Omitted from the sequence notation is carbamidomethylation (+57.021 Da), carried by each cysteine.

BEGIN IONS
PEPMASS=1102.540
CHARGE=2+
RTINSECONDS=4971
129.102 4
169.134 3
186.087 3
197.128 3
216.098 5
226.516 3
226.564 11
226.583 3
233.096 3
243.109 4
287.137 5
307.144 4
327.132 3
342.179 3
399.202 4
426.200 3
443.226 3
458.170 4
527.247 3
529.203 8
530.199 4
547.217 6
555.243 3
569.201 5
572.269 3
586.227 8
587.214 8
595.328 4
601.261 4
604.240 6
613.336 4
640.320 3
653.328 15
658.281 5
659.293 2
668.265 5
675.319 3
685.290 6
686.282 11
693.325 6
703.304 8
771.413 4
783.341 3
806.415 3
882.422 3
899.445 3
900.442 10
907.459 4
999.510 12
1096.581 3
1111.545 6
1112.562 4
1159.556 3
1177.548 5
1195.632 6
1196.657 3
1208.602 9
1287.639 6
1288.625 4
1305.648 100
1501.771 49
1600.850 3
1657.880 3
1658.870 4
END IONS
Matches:
1. EMTNAGVPVPPGFTISAEVCK - 99%
Calculated monoisotopic mass: 2203.0653 Da; Cleavages seen: 10 of 20; Source protein: Pyruvate, phosphate dikinase (Ferpe_0884, H9UBV4); Location: 33-53; Organism: Fervidobacterium pennivorans; Neutral mass: 2203.065 Da; Peptide ends: one end was not made by the enzyme
Marked peaks:
129.102,y1-18
169.134,internal-VP-28
186.087,internal-NA
197.128,internal-VP
216.098,internal-TN
233.096,a2
243.109,internal-NAG
287.137,internal-TNA
307.144,y2
342.179,internal-NAGV
399.202,internal-PPGF
458.170,b4-18
529.203,b5-18
530.199,b5-17
547.217,b5
586.227,b6-18
587.214,b6-17
595.328,internal-PVPPGF
604.240,b6
613.336,internal-PPGFTI
653.328,y12^2
675.319,y6-18
685.290,b7-18
686.282,b7-17
693.325,y6
703.304,b7
783.341,b8-17
806.415,y7
899.445,b9
907.459,y8
1111.545,y10
1208.602,y11
1287.639,y12-18
1288.625,y12-17
1305.648,y12
1501.771,y14
1600.850,y15
1657.880,y16
1658.870,y16+i

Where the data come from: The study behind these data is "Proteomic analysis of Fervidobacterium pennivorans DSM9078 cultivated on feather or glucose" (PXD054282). The sample was sourced from Fervidobacterium pennivorans DSM 9078. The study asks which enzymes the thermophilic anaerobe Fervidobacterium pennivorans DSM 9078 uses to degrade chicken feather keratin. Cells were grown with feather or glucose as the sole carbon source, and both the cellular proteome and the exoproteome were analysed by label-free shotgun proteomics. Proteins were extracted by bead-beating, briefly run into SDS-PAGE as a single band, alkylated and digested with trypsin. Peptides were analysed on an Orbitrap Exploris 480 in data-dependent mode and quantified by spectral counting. Protein cleavage by trypsin. The mass spectrometer was Orbitrap Exploris 480.